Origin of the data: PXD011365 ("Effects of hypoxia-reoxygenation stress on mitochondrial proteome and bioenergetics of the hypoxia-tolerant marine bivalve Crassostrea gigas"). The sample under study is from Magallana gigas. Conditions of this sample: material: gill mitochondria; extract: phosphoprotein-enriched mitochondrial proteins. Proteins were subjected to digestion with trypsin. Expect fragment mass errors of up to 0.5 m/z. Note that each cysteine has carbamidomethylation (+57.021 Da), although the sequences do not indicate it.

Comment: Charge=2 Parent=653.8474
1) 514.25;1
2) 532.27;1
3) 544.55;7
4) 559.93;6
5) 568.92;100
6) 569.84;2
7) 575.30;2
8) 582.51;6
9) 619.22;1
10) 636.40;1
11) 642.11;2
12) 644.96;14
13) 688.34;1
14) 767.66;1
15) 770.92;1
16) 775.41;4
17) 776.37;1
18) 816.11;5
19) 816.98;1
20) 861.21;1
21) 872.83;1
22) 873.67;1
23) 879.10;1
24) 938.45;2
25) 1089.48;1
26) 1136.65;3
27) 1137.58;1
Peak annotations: 575.30 y5, 775.41 y7, 1136.65 y10, 568.92 y10++, 1089.48 b10, 559.93 y10-H2O++, 644.96 precursor-H2O++, 776.37 y7 iso1, 1137.58 y10 iso1
Proposed peptides: {"GLPTYSLEEVAK": "secure"}
PTMs: none; Elemental formula: C59H95N13O20; Error: -1.1 ppm; Bond coverage: 4 of 11; Observed mass: 1305.680 Da; Stretches of unproven order: G1-L2, P3-Y5, S6-L7, E8-V10, A11-K12